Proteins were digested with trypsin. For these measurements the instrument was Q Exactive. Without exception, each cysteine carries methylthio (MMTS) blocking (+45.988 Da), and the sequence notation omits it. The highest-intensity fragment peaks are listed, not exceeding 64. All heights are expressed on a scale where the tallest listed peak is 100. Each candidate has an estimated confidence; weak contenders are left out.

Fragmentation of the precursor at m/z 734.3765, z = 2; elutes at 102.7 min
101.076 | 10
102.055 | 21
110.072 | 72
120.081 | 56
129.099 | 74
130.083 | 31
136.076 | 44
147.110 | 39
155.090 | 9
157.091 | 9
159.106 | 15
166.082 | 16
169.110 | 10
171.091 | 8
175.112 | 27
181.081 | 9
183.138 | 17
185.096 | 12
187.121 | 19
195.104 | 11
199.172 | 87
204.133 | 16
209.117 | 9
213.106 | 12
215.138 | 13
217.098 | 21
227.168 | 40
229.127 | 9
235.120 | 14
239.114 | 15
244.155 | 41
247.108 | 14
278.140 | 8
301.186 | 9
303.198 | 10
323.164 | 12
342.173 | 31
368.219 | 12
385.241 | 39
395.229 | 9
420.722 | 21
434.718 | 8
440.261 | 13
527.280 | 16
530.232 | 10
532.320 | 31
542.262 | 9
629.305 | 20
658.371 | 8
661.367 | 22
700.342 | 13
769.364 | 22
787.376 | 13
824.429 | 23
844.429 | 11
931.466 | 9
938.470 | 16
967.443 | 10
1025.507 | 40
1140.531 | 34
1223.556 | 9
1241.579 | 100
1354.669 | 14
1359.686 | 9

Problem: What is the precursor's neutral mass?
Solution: From (m/z − 1.00728) × 2 we get 1466.738 Da.

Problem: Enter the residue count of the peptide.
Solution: Length: 12 residues.

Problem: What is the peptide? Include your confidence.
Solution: ILTDSNYEFPIR
Assignment confidence: 0.99

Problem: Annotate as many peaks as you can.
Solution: 532.320 = y4, 661.367 = y5, 824.429 = y6, 938.470 = y7, 1025.507 = y8, 1140.531 = y9, 1241.579 = y10, 1354.669 = y11, 1223.556 = y10-H2O, 102.055 = imm. E, 120.081 = imm. F, 136.076 = imm. Y

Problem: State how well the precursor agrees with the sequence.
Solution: We calculate m/z 734.3775, so the error is -1.4 ppm.